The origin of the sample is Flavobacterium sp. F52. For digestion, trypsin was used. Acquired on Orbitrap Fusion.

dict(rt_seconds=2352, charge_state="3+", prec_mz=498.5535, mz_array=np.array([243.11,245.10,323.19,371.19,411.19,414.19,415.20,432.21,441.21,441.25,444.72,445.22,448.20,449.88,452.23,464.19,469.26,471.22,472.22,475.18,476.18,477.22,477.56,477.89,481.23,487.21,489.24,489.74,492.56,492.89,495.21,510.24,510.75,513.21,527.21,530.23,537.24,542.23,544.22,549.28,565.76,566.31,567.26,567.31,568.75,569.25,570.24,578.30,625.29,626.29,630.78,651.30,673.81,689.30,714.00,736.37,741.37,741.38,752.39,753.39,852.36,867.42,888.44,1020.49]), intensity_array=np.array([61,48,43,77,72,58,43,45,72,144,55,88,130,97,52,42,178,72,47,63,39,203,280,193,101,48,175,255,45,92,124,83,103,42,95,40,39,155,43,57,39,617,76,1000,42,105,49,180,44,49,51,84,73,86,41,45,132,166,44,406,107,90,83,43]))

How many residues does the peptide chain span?
It contains 11 residues.

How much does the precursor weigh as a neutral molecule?
Applying (m/z − 1.00728) × 3 yields 1492.639 Da.

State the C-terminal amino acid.
K = lysine.

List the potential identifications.
* M[+15.9949]PTEMFYHFFK (high)

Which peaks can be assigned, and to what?
441.25 y(3) +FFK | 578.30 y(4) +H | 741.37 y(5) +Y | 371.19 y(5)++ | 888.44 y(6) +F | 444.72 y(6)++ | 510.24 y(7)++ +M | 625.29 y(9)++ +TE | 673.81 y(10)++ +P | 245.10 b(2) +M[+15.9949]P | 475.18 b(4) +TE | 527.21 b(8)++ | 565.76 y(8)-H2O++ | 542.23 b(5)-CH4SO | 689.30 b(6)-CH4SO | 852.36 b(7)-CH4SO | 477.22 precursor-CH4SO+++ | 492.56 precursor-H2O+++ | 492.89 precursor-NH3+++ | 477.56 precursor-CH4SO+++ M+1 | 510.75 y(7)++ M+1